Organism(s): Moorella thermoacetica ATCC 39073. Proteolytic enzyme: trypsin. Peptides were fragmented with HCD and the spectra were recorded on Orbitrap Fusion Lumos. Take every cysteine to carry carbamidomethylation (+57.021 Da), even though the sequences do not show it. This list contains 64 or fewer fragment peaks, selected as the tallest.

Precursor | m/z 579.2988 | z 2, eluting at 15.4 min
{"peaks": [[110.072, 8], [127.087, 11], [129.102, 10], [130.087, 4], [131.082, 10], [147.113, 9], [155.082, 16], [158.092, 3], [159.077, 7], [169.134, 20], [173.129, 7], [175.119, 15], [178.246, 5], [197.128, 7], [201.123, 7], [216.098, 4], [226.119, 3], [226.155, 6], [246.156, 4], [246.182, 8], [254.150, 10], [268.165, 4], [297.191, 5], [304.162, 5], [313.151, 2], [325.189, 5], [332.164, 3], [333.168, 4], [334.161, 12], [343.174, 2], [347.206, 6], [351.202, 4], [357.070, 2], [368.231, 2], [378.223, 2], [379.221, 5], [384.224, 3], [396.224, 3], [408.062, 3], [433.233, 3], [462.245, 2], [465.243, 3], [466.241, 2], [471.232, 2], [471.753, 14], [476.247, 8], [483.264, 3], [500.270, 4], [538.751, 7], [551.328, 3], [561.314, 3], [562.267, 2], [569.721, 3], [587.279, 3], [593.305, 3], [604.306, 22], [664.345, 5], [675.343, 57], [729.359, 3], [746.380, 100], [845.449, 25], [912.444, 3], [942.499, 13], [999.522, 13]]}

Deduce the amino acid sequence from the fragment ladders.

Charge 2+ and m/z 579.2988 put the neutral mass of the precursor at 1156.583 Da.

The y ions, taken from the C-terminus, build up from water plus a proton (19.018):
y1 175.119: +156.101 = R
y2 246.156: +71.037 = A
y3 347.206: +101.050 = T
y4 476.247: +129.041 = E
y5 604.306: +128.059 = Q
y6 675.343: +71.037 = A
y7 746.380: +71.037 = A
y8 845.449: +99.069 = V
y9 942.499: +97.050 = P
y10 999.522: +57.023 = G
Intact peptide (MH+) less the final y ion: 158.07 = a mass that would fit A + S, or G + T

Reading from the N-terminal end, the b series starts at a proton (1.007):
b2 159.077: +158.070 = a mass that would fit A + S, or G + T
b3 216.098: +57.021 = G
b4 313.151: +97.053 = P
b 912.444: +599.293 = a gap of unknown composition
Beyond the last b ion, up to the whole peptide (MH+, less water): 227.14 = a mass that would fit A + R, or L/I + N, or Q + V

The steps fix <gap 158.070>GPVAAQETAR, where a mass stands for residues that they leave open.

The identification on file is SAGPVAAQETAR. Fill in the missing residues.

Gap 158.070 -> SA (158.069)
Calculated mass 1156.584 Da; observed 1156.583 Da.

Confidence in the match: near certain
Assignments: y1 175.119, y2 246.156, y3 347.206, y4 476.247, y5 604.306, y6 675.343, y7 746.380, y8 845.449, y9 942.499, y9^2+ 471.753, y10 999.522, y10^2+ 500.270, b2 159.077, b3 216.098, b4 313.151, b10 912.444, y1-NH3 158.092, y5-NH3 587.279, y7-NH3 729.359, b6-H2O 465.243, b8-H2O 664.345, a2 131.082, GP-CO internal 127.087, GP internal 155.082, PV-CO internal 169.134, PV internal 197.128, AGP internal 226.119, GPV internal 254.150, PVA internal 268.165, AGPV internal 325.189